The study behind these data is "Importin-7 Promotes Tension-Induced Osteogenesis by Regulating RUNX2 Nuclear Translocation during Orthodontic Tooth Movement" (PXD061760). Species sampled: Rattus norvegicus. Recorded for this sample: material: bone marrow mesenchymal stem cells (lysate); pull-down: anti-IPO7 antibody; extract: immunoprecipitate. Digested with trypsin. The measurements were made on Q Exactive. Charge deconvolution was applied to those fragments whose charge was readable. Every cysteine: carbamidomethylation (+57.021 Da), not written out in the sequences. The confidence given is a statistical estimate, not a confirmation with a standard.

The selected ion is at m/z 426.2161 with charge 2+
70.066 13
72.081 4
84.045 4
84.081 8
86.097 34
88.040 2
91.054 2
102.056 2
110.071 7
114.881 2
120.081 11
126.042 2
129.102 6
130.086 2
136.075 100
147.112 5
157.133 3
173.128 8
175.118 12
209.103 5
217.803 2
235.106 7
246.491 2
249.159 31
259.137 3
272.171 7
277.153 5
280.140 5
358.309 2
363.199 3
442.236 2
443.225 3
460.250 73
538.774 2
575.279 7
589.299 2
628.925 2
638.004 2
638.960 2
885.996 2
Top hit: YLDPSTR
Probability correct: 90%
Calculated mass: 850.4185 Da | Precursor error: -1.0 ppm | Explained intensity: 72% | Cleavages seen: 4 of 6 | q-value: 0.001 | Neutral mass: 850.418 Da | Termini: one end was not made by the enzyme | Order not fixed by the main ion series: Y1-L2, S5-T6
Peaks accounted for:
- 70.066: Imm-P
- 86.097: Imm-L/I
- 88.040: Imm-D
- 136.075: Imm-Y
- 175.118: y(1)
- 249.159: a(2)
- 259.137: y(2)-NH3
- 277.153: b(2)
- 363.199: y(3)
- 442.236: y(4)-H2O
- 443.225: y(4)-NH3
- 460.250: y(4)
- 575.279: y(5)